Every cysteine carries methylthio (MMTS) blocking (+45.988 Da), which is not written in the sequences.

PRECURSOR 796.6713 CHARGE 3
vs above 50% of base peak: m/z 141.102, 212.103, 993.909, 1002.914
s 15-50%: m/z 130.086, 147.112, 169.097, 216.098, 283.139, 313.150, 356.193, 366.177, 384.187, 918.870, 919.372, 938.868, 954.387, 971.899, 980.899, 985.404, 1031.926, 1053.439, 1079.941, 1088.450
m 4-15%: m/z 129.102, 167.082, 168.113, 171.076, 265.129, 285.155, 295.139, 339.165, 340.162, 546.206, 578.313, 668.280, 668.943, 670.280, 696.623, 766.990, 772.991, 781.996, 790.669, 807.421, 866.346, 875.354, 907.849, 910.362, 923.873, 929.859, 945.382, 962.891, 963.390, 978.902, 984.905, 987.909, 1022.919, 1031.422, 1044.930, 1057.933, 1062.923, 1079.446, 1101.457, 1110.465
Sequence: APNTPASGANGDGSMSQTQSGSTVK, carrying a calcium ion in place of two protons (+37.947 Da) at an undetermined site
Posterior probability: 40%
Measured neutral mass: 2386.992 Da
Assignments:
y1: 147.112
y6: 578.313
y8: 807.421
y18 2+: 875.354
y19 2+: 918.870
y20 2+: 954.387
y21 2+: 1002.914
y22 2+: 1053.439
y23 2+: 1110.465
y24 3+: 772.991
b2: 169.097
b3: 283.139
b4: 384.187
y1-H2O: 129.102
y1-NH3: 130.086
y18-H2O 2+: 866.346
y19-NH3 2+: 910.362
y20-H2O 2+: 945.382
y21-H2O 2+: 993.909
y22-NH3 2+: 1044.930
y23-H2O 2+: 1101.457
b3-H2O: 265.129
b4-H2O: 366.177
a2: 141.102
a4: 356.193
parent-H2O 3+: 790.669
internal PN: 212.103
internal NT: 216.098
internal PNT-H2O: 295.139
internal PNT: 313.150
y19 2+ 13C: 919.372

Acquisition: The sample was obtained from Marchantia polymorpha. Protease: trypsin. Instrument: Orbitrap Exploris 480; fragmentation: HCD.